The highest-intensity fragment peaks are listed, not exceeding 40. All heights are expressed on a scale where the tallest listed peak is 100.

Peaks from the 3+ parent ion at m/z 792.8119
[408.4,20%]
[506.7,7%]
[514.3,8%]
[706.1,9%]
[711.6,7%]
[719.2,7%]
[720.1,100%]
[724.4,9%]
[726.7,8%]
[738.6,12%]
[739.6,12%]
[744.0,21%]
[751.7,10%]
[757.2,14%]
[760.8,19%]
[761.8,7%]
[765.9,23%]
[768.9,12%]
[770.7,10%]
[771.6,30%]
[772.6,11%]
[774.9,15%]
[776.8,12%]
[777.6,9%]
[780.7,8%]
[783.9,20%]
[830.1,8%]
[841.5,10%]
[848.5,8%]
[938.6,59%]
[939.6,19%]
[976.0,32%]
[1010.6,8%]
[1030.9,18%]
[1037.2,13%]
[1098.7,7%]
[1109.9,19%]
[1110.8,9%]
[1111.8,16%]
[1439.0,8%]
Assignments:
y_6: 841.5
y_7 +P: 938.6
y_17²⁺: 1030.9
b_6: 771.6
b_9 +PAA: 1010.6
b_11 +AK[+229.1629]: 1439.0
b_12²⁺ +P: 768.9
y_5-H2O: 726.7
b_6 isotope: 772.6
Leading candidate: [+229.1629]-SPTGAQPAAAK[+229.1629]PPPLSAK[+229.1629]
Est. probability: 0.90
Chemical formula: C99[13C]12H185N24[15N]3O29 | Mass error: -0.3 ppm | Matched intensity: 25% | Bond coverage: 5 of 17 | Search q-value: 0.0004 | Organism: Mus musculus | Observed mass: 2375.414 Da | Residues whose order the peaks leave open: P2-Q6, P7-A9, A10-K11, P13-K18

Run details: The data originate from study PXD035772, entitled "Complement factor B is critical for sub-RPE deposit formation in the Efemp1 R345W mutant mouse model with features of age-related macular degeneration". organism=Mus musculus. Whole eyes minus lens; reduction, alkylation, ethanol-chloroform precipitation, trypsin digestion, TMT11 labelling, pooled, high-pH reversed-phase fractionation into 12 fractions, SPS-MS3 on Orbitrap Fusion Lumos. The proteins underwent trypsin digestion. The instrument in this experiment was Orbitrap Fusion Lumos; ions were fragmented by CID. MS2 resolution: low (0.5 m/z tolerance).